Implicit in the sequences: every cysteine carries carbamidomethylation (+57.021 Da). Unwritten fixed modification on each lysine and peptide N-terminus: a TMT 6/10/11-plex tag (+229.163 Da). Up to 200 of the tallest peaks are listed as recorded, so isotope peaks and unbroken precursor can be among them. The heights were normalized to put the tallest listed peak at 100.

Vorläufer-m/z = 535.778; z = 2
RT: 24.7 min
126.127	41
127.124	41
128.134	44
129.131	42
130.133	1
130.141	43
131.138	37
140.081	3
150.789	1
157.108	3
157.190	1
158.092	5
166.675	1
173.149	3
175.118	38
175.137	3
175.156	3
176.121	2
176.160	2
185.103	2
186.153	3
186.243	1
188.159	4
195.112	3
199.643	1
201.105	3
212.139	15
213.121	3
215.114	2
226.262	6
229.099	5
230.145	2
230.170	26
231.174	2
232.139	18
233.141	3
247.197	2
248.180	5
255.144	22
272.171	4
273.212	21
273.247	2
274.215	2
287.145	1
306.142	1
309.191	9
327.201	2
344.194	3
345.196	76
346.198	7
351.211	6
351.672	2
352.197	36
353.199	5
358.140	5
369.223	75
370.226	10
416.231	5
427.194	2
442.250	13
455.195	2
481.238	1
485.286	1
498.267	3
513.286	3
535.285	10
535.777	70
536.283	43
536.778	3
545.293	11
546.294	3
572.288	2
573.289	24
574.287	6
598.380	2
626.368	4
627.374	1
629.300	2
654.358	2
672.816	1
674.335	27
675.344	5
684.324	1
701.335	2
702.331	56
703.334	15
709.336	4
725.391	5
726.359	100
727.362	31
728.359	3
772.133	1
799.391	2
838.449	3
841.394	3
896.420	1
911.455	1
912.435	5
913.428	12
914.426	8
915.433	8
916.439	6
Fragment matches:
175.118  y(1)
272.171  y(2)
369.223  y(3)
498.267  y(4)
629.300  y(5)
726.359  y(6)
345.196  b(1)
442.250  b(2)
573.289  b(3)
702.331  b(4)
799.391  b(5)
157.108  y(1)-H2O
158.092  y(1)-NH3
255.144  y(2)-NH3
351.211  y(3)-H2O
352.197  y(3)-NH3
481.238  y(4)-NH3
709.336  y(6)-NH3
684.324  b(4)-H2O
545.293  a(3)
674.335  a(4)
535.777  precursor++
195.112  int. PP
201.105  int. PM-CO
229.099  int. PM
358.140  int. PME
455.195  int. PMEP
230.170  cleaved tag
126.127  reporter
127.124  reporter
128.134  reporter
129.131  reporter
130.133  reporter
130.141  reporter
131.138  reporter
176.121  y(1) isotope
231.174  cleaved tag isotope
346.198  b(1) isotope
353.199  y(3)-NH3 isotope
370.226  y(3) isotope
536.283  precursor++ isotope
546.294  a(3) isotope
574.287  b(3) isotope
675.344  a(4) isotope
703.334  b(4) isotope
727.362  y(6) isotope
728.359  y(6) 2nd isotope
Assignment: DPMEPPR - 99%
Molecular formula: C43[13C]4H76N11[15N]O14S
Calculated monoisotopic mass: 1069.5429 Da
Cleavages seen: 6 of 6
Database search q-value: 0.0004
Protein: SNW domain-containing protein 1 (SNW1, Q13573)
Taxon: Homo sapiens
Measured neutral mass: 1069.541 Da
Order not fixed by the main ion series: none

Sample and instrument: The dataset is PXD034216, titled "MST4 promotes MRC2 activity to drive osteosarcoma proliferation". The sample is from Homo sapiens. The sample: strain: SaOS-2; material: osteosarcoma cells; tmt mix: MST4 overexpression and empty vector control, three replicates each. The digesting enzyme was trypsin. Tandem mass spectra were obtained on Orbitrap Fusion by means of HCD fragmentation.